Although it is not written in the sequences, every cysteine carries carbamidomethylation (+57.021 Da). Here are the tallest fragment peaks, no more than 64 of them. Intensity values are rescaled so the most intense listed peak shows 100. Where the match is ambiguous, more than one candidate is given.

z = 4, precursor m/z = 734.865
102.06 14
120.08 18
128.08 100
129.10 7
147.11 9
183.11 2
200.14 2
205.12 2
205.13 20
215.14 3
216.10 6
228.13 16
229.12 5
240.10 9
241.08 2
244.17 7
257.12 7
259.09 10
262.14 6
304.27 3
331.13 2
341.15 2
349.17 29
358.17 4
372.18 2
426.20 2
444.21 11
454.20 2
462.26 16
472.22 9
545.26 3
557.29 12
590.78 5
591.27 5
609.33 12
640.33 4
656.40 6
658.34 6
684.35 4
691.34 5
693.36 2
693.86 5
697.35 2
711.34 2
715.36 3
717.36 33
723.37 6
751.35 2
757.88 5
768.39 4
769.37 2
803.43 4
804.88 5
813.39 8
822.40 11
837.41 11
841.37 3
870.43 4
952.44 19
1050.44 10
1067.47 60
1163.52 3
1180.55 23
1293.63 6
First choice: DDLKINTDITGAKEELLDDNNFISDK
Assignment confidence: 98%
Modifications: none
Chemical formula: C125H202N32O49
Monoisotopic mass: 2935.4298 Da
Cleavages seen: 11 of 25
Protein match: Zinc finger protein 644 (ZNF644, Q9H582)
Residues: 27-52
Species: Homo sapiens
Order not shown by the fragments: D1-E15
Peak annotations:
147.11: y1
262.14: y2
349.17: y3
462.26: y4
609.33: y5
723.37: y6
837.41: y7
952.44: y8
1067.47: y9
1180.55: y10
590.78: y10(2+)
1293.63: y11
129.10: y1-H2O
1050.44: y9-NH3
1163.52: y10-NH3
870.43: b16-NH3(2+)
200.14: int. AK
215.14: int. IT
216.10: int. NT
228.13: int. IN
229.12: int. DL
241.08: int. EE-H2O
259.09: int. EE
331.13: int. NTD
372.18: int. EEL
444.21: int. INTD
102.06: immonium E
120.08: immonium F

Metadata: Sample: Homo sapiens. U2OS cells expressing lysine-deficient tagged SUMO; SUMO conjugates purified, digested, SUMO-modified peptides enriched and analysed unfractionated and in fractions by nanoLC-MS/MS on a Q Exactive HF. Conditions of this sample: strain: U2OS; material: cells; method: Q Exactive HF; fraction: F1. Dissociation method: HCD.